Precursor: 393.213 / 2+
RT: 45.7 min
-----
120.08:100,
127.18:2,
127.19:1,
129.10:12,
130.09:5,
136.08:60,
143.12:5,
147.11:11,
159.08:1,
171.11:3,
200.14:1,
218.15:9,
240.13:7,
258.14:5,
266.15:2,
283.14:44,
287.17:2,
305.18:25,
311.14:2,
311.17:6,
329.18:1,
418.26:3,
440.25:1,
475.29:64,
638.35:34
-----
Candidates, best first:
1. FYGISAK - 0.99
Modified residues: none; Theoretical neutral mass: 784.4119 Da; Intensity explained: 97%; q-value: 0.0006; Protein match: Calreticulin (Calr, A0A2B4R4E2); Protein's organism: Stylophora pistillata; Order taken from the database: none
Ions assigned:
-----
120.08:100 <immonium F>,
127.18:2 <?>,
127.19:1 <?>,
129.10:12 <y1-H2O>,
130.09:5 <y1-NH3>,
136.08:60 <immonium Y>,
143.12:5 <internal-GI-CO>,
147.11:11 <y1>,
159.08:1 <internal-SA>,
171.11:3 <internal-GI>,
200.14:1 <y2-H2O>,
218.15:9 <y2>,
240.13:7 <internal-GIS-H2O>,
258.14:5 <internal-GIS>,
266.15:2 <?>,
283.14:44 <a2>,
287.17:2 <y3-H2O>,
305.18:25 <y3>,
311.14:2 <b2>,
311.17:6 <?>,
329.18:1 <internal-GISA>,
418.26:3 <y4>,
440.25:1 <?>,
475.29:64 <y5>,
638.35:34 <y6>
-----

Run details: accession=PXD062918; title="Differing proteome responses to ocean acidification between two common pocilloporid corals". In terms of species, the sample is from Stylophora pistillata. The sample: material: whole body tissue; treatment: seawater pCO2 ~480 ppm (control); time: 62 days; medium: seawater at 28 C; method: Q Exactive HF, label-free. Proteins were cut into peptides with trypsin. Fragmentation was carried out by HCD.